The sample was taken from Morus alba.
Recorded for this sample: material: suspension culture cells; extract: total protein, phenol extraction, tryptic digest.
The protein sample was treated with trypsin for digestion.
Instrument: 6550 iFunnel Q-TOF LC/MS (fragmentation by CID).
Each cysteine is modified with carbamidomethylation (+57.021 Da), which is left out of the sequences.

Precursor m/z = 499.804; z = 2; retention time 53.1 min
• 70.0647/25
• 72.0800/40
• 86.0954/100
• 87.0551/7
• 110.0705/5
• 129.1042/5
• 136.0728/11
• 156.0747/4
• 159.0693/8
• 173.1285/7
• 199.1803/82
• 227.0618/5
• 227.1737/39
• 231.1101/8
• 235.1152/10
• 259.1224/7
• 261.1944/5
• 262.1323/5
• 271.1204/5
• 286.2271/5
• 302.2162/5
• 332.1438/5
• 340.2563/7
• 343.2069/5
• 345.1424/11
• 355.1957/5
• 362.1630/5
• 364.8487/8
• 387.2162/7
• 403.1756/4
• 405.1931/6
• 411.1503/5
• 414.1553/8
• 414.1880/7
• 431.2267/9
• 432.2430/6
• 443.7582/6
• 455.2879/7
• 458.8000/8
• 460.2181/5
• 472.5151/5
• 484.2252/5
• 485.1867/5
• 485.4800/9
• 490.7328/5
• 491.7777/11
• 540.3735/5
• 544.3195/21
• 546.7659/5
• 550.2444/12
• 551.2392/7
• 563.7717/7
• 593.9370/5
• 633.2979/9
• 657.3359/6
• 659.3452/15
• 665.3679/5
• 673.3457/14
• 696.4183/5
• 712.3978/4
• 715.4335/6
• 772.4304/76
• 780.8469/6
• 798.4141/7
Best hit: LLLDLQQR (0.95)
Calculated monoisotopic mass: 997.5920 Da; Matched intensity: 46%; Cleavages seen: 4 of 7; Precursor neutral mass: 997.593 Da
Fragment ions:
• 70.0647/25 (unknown)
• 72.0800/40 (unknown)
• 86.0954/100 (Imm-L/I)
• 87.0551/7 (unknown)
• 110.0705/5 (unknown)
• 129.1042/5 (unknown)
• 136.0728/11 (unknown)
• 156.0747/4 (unknown)
• 159.0693/8 (unknown)
• 173.1285/7 (unknown)
• 199.1803/82 (a2)
• 227.0618/5 (unknown)
• 227.1737/39 (b2)
• 231.1101/8 (unknown)
• 235.1152/10 (unknown)
• 259.1224/7 (unknown)
• 261.1944/5 (unknown)
• 262.1323/5 (unknown)
• 271.1204/5 (unknown)
• 286.2271/5 (unknown)
• 302.2162/5 (unknown)
• 332.1438/5 (unknown)
• 340.2563/7 (b3)
• 343.2069/5 (unknown)
• 345.1424/11 (unknown)
• 355.1957/5 (unknown)
• 362.1630/5 (unknown)
• 364.8487/8 (unknown)
• 387.2162/7 (unknown)
• 403.1756/4 (unknown)
• 405.1931/6 (unknown)
• 411.1503/5 (unknown)
• 414.1553/8 (unknown)
• 414.1880/7 (unknown)
• 431.2267/9 (unknown)
• 432.2430/6 (unknown)
• 443.7582/6 (unknown)
• 455.2879/7 (b4)
• 458.8000/8 (unknown)
• 460.2181/5 (unknown)
• 472.5151/5 (unknown)
• 484.2252/5 (unknown)
• 485.1867/5 (unknown)
• 485.4800/9 (unknown)
• 490.7328/5 (unknown)
• 491.7777/11 (unknown)
• 540.3735/5 (unknown)
• 544.3195/21 (y4)
• 546.7659/5 (unknown)
• 550.2444/12 (unknown)
• 551.2392/7 (unknown)
• 563.7717/7 (unknown)
• 593.9370/5 (unknown)
• 633.2979/9 (unknown)
• 657.3359/6 (unknown)
• 659.3452/15 (y5)
• 665.3679/5 (unknown)
• 673.3457/14 (unknown)
• 696.4183/5 (b6)
• 712.3978/4 (unknown)
• 715.4335/6 (unknown)
• 772.4304/76 (y6)
• 780.8469/6 (unknown)
• 798.4141/7 (unknown)